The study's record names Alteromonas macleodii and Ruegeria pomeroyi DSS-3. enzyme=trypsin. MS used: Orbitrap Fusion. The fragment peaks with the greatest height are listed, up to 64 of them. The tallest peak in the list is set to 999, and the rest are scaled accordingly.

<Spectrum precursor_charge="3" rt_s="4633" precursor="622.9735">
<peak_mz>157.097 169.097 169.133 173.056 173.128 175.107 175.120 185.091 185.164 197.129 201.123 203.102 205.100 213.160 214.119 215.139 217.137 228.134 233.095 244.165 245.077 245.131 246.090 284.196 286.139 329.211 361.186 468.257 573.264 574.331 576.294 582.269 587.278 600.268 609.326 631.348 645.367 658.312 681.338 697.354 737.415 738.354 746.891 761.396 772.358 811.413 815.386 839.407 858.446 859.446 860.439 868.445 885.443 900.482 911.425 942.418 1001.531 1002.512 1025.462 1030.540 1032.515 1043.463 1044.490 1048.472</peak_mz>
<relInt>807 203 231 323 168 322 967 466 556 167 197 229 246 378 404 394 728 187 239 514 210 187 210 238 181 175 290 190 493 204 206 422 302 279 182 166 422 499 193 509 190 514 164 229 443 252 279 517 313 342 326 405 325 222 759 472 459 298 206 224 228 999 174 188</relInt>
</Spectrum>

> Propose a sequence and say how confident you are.
MNEVLETDYDNRVIR
Assignment confidence: 99%

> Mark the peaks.
175.120	y1
697.354	y11²⁺
811.413	y13²⁺
1032.515	y8-H2O
246.090	b2
576.294	y9²⁺
468.257	y7²⁺
329.211	y5²⁺
746.891	y12²⁺
Another precursor seems to contribute: MLTYKVDFTK, 2+, precursor 623.33. Ions: b2 245.131, y5 609.326, y6 737.415, y7 900.482, y8 1001.531